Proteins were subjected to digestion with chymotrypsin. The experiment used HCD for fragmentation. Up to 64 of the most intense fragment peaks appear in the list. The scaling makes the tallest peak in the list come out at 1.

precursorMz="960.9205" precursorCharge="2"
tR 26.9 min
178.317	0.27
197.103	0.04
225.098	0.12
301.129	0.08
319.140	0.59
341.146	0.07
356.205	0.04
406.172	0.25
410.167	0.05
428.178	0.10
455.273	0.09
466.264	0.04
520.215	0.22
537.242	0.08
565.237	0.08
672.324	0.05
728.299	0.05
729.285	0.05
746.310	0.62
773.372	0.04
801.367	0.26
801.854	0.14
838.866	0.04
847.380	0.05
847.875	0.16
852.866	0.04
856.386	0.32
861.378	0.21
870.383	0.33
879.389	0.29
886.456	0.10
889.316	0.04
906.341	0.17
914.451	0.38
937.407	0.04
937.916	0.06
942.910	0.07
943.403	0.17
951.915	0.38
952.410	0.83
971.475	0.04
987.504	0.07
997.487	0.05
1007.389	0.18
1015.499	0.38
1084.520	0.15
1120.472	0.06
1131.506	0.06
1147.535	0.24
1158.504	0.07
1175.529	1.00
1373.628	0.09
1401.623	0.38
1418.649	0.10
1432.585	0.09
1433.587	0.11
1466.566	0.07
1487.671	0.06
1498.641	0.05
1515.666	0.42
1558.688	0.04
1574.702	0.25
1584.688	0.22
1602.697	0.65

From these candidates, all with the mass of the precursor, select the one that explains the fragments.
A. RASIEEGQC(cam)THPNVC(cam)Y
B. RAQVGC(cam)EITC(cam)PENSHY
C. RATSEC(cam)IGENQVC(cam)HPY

RAQVGC(cam)EITC(cam)PENSHY, option B.

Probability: 0.99
Peak assignments: 197.10 [internal-SH-CO], 225.10 [internal-SH], 301.13 [y2-H2O], 319.14 [y2], 341.15 [internal-PEN], 356.21 [b3], 406.17 [y3], 428.18 [internal-PENS], 455.27 [b4], 520.22 [y4], 565.24 [internal-PENSH], 672.32 [b6], 728.30 [y6-H2O], 729.29 [y6-NH3], 746.31 [y6], 773.37 [a7], 801.37 [b7], 801.85 [b14(2+)], 861.38 [b15-H2O(2+)], 870.38 [b15(2+)], 886.46 [a8], 889.32 [y7-NH3], 906.34 [y7], 914.45 [b8], 951.92 [p-H2O(2+)], 952.41 [p-NH3(2+)], 987.50 [a9], 997.49 [b9-H2O], 1007.39 [y8], 1015.50 [b9], 1120.47 [y9], 1147.54 [a10], 1158.50 [b10-NH3], 1175.53 [b10], 1373.63 [a12], 1401.62 [b12], 1466.57 [y12], 1487.67 [a13], 1498.64 [b13-NH3], 1515.67 [b13], 1574.70 [a14], 1584.69 [b14-H2O], 1602.70 [b14]